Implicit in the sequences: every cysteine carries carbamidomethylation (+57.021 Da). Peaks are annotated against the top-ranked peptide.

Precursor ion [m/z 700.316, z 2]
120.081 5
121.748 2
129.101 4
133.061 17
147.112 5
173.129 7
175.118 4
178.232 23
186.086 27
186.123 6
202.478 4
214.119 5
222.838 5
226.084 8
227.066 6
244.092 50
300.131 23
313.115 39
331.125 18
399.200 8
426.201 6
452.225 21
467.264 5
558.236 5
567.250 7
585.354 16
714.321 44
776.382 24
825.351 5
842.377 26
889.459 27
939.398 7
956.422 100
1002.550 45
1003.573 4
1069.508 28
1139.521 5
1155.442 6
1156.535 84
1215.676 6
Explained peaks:
- 175.118: y1
- 452.225: y3
- 567.250: y4
- 714.321: y5
- 842.377: y6
- 956.422: y7
- 1069.508: y8
- 1156.535: y9
- 244.092: b2
- 331.125: b3
- 825.351: y6-NH3
- 939.398: y7-NH3
- 1139.521: y9-NH3
- 226.084: b2-H2O
- 227.066: b2-NH3
- 313.115: b3-H2O
- 426.201: b4-H2O
- 120.081: imm. F
Best candidate: DQSINQFDNYR
ID confidence: 99%
Formula: C59H86N18O22 | Monoisotopic mass: 1398.6164 Da | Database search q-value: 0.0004 | Observed mass: 1398.617 Da

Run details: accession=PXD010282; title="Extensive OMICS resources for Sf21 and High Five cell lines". Species listed for the study: Spodoptera frugiperda and Trichoplusia ni. The sample: strain: High Five; material: cells; extract: tryptic peptides, high pH reversed-phase prefractionated; method: MaxQuant Andromeda peak list, HCD FTMS. Proteins were digested with trypsin. Fragments with a clear isotope pattern were recalculated as singly charged ions.